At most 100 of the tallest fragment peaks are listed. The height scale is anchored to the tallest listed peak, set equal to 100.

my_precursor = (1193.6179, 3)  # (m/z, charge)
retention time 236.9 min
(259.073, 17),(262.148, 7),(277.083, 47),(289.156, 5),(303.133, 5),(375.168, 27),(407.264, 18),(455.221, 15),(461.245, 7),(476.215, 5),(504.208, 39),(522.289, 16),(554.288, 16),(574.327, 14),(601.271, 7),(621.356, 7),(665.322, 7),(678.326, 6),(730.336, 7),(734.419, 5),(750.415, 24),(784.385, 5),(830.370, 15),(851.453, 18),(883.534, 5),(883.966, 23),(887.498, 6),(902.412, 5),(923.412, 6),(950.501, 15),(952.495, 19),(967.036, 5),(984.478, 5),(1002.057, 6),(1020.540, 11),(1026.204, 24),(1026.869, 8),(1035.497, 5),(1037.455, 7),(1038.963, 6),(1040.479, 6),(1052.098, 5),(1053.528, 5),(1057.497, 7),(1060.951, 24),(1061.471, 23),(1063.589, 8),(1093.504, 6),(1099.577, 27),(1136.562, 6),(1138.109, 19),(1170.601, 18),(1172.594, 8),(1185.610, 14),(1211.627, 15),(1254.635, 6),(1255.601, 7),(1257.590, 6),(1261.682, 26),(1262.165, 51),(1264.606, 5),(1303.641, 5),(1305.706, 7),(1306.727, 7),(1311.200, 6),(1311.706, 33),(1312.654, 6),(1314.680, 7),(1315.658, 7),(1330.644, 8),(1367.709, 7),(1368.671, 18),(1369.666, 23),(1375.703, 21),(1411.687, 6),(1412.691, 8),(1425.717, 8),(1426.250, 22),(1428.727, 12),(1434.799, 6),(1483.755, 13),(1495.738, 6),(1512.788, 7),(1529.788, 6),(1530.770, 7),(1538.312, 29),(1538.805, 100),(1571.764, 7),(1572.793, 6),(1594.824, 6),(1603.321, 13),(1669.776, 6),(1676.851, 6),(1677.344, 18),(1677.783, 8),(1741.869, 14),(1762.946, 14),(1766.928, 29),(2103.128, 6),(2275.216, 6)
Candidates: {"VQM[Oxidation]EPQTQVTFGDVAGIEQAKLELTEVVDFLK": "90%"}
Molecular formula: C159H256N38O53S; Precursor error: +2.6 ppm; Matched intensity: 27%; Cleavages seen: 13 of 31; Protein: ATP-dependent zinc metalloprotease FtsH (ftsH, A0A1U7J0D0); Measured neutral mass: 3577.832 Da; Residues whose order the peaks leave open: V1-M3, Q6-T7, T10-V14, A15-K21, L22-E23, T25-V27, F30-K32
Ion assignments: 375.168 is b3, 407.264 is y3, 476.215 is a4, 504.208 is b4, 522.289 is y4, 601.271 is b5, 621.356 is y5, 665.322 is b6-CH4SO, 830.370 is b7, 950.501 is y8, 1002.057 is y18++, 1040.479 is b9-NH3, 1057.497 is b9, 1063.589 is y9, 1261.682 is y23++, 1305.706 is y11, 1311.200 is y24++, 1529.788 is y28-NH3++, 1538.312 is y28++, 1538.805 is y28++ 13C

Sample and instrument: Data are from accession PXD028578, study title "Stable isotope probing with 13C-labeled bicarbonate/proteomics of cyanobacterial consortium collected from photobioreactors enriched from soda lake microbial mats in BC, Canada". Sample organism: Phormidium sp. OSCR. Conditions of this sample: material: cell pellet; treatment: 13C-bicarbonate (2% 13C); setting: stirred photobioreactor, 16:8 h light:dark. Proteolysis: trypsin. Spectra from Q Exactive, fragmentation method HCD.